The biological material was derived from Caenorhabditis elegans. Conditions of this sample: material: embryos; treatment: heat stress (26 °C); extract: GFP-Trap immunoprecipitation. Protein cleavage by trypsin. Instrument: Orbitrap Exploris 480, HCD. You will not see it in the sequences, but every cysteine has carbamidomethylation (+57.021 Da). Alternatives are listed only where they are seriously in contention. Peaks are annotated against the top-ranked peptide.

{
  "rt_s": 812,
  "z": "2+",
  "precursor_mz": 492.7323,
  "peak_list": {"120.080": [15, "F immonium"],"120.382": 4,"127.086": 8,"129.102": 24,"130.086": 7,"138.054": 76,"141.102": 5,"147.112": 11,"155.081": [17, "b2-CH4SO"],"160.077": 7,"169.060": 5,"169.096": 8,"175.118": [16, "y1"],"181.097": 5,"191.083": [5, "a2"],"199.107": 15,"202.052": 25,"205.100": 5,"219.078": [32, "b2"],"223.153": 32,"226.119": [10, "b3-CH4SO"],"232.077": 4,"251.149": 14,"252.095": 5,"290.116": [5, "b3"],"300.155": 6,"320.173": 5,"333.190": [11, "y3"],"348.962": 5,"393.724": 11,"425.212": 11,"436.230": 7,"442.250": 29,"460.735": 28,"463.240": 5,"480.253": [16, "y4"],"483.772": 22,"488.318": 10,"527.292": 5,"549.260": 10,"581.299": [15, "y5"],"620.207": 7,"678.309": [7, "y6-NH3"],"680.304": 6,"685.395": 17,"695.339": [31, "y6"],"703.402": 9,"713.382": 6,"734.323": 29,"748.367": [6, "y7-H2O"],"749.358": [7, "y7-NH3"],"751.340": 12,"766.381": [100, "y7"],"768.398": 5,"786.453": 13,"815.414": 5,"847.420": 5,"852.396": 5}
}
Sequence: AM(ox)ANTFGTR, 0.99
Mods: oxidation on M2
Formula: C40H65N13O14S
Matched intensity: 35%
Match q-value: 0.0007
Organism: Caenorhabditis elegans
Measured neutral mass: 983.450 Da
Order not fixed by the main ion series: A1-M2, G7-T8